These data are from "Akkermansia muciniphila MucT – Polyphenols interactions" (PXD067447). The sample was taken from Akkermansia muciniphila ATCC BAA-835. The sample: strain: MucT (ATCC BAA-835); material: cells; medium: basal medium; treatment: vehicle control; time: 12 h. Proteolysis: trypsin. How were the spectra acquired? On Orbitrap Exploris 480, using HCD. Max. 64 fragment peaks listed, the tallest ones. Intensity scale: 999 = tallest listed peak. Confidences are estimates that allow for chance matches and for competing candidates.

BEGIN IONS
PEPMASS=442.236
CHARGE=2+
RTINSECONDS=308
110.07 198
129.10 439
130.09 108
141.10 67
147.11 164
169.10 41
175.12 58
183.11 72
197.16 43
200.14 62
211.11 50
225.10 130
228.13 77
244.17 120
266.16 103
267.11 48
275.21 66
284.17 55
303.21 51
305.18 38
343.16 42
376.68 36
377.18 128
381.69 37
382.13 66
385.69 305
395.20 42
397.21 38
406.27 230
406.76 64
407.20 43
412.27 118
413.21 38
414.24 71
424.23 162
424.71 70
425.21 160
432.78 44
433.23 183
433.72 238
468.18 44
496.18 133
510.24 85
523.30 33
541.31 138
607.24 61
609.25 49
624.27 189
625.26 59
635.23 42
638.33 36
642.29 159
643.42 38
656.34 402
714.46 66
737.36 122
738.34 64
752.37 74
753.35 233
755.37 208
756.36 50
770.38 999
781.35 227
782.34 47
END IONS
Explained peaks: 147.11: y1 +K, 275.21: y2 +K, 412.27: y3 +H, 541.31: y4 +E, 656.34: y5 +D, 770.38: y6 +N, 385.69: y6++, 228.13: b2 +IN, 343.16: b3 +D, 609.25: b5 +EH, 737.36: b6 +K, 129.10: y1-H2O, 130.09: y1-NH3, 523.30: y4-H2O, 638.33: y5-H2O, 752.37: y6-H2O, 753.35: y6-NH3, 376.68: y6-H2O++, 377.18: y6-NH3++, 211.11: b2-NH3, 200.14: a2, 433.23: precursor-H2O++, 433.72: precursor-NH3++, 266.16: internal HK, 267.11: internal EH, 382.13: internal DEH, 496.18: internal NDEH, 110.07: immonium H
Proposed peptide: INDEHKK (99%)
Elemental formula: C37H62N12O13
Theoretical neutral mass: 882.4559 Da
Explained intensity: 61%
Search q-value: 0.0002
Measured neutral mass: 882.457 Da
Stretches of unproven order: none